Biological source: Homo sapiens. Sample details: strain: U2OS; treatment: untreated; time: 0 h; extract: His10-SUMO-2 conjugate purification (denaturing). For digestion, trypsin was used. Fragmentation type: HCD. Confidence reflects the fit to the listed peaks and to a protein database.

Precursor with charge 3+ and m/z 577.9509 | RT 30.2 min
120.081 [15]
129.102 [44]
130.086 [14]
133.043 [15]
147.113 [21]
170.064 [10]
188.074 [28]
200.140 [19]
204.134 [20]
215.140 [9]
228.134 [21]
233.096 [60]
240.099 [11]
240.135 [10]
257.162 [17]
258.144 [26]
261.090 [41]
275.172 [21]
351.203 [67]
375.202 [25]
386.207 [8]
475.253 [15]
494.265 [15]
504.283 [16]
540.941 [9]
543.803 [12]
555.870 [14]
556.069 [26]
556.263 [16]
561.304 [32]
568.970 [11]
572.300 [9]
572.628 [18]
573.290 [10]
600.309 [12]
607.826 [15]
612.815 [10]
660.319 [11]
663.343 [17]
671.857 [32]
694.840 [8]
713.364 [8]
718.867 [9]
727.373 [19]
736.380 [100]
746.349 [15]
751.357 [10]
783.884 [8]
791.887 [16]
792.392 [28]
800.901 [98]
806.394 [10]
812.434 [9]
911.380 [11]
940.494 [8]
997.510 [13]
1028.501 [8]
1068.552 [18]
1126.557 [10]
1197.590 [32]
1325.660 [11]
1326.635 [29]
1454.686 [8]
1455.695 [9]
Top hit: MEEQQVRLNEAEQK (high)
Formula: C70H118N22O27S; Monoisotopic mass: 1730.8257 Da; Neutral mass: 1730.831 Da
Ion assignments:
129.102,y1-H2O
130.086,y1-NH3
147.113,y1
200.140,internal QV-CO
228.134,internal QV
233.096,a2
257.162,y2-H2O
258.144,y2-NH3
261.090,b2
275.172,y2
386.207,y3-H2O
475.253,y4
494.265,y8^2
543.803,y9^2
556.263,b9-NH3^2
607.826,y10^2
663.343,y11-NH3^2
671.857,y11^2
727.373,y12-H2O^2
736.380,y12^2
791.887,y13-H2O^2
792.392,y13-NH3^2
800.901,y13^2